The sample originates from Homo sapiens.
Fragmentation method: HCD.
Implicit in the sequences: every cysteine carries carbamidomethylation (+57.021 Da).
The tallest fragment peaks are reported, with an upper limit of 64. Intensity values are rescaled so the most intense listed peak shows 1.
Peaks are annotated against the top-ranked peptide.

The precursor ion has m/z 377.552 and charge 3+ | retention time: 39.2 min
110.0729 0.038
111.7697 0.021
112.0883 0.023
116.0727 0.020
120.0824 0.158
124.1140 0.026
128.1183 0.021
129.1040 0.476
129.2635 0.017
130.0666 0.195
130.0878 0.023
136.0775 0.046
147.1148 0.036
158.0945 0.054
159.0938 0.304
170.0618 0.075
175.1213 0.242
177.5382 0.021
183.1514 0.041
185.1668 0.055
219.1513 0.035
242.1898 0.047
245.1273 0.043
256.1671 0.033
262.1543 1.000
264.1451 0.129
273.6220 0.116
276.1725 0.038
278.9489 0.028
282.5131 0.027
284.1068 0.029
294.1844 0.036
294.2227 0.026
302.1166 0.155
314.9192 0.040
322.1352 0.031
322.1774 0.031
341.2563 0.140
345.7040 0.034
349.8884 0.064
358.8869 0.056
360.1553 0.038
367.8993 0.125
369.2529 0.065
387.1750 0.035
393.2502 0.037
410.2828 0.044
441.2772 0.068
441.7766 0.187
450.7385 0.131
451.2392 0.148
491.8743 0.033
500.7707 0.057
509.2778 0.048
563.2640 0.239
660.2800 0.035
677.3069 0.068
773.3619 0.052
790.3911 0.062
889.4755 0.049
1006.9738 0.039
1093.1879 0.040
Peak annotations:
175.1213  y1
262.1543  y2
563.2640  y4
677.3069  y5
790.3911  y6
889.4755  y7
509.2778  y8++
242.1898  b2
341.2563  b3
158.0945  y1-NH3
245.1273  y2-NH3
360.1553  y3-NH3
273.6220  y4-NH3++
660.2800  y5-NH3
773.3619  y6-NH3
500.7707  y8-NH3++
302.1166  int. WD
112.0883  Imm-R-NH3
159.0938  Imm-W
Ranked matches: {"LKVLNWDSR": "99%"}
Mods: none | Formula: C51H83N15O14 | Calculated mass: 1129.6244 Da | Source protein: Ras-related protein Rab-32 (RAB32, Q13637) | Protein positions: 64-72 | Species: Homo sapiens